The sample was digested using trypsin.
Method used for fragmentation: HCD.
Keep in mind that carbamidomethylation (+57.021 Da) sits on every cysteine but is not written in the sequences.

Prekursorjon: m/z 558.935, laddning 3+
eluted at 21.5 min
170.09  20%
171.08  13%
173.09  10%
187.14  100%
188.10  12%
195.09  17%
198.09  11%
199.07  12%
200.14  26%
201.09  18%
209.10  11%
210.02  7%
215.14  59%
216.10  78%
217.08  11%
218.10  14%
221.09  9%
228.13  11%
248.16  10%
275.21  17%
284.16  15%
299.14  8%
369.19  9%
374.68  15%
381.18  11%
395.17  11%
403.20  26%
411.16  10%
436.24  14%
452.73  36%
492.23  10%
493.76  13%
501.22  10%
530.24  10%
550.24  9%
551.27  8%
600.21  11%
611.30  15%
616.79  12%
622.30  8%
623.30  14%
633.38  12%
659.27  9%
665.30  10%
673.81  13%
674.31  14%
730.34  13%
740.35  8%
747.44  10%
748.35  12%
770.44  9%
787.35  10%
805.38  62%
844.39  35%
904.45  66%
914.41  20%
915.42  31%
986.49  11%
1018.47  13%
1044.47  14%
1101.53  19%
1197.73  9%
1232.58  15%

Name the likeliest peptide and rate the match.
{"TNINMDDTHMNIKK": "99%"}

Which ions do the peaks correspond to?
216.10 (b2); 1101.53 (y9); 275.21 (y2); 1232.58 (y10); 674.31 (y11^2 iso1); 436.24 (y7^2); 493.76 (y8^2); 673.81 (y11^2); 730.34 (y12^2); 616.79 (y10^2); 199.07 (b2-NH3); 633.38 (y5); 188.10 (a2); 198.09 (b2-H2O); 986.49 (y8); 665.30 (y11-NH3^2); 770.44 (y6); 551.27 (y9^2)

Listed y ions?
y2, y5, y6, y7, y8, y9, y10, y11 and y12.

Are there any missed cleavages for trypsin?
Missed cleavage count: 1; located after K13.

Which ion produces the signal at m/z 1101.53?
It is y9 at m/z 1101.53: the last 9 residues (DDTHMNIKK), charge 1+.

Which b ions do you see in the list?
b2.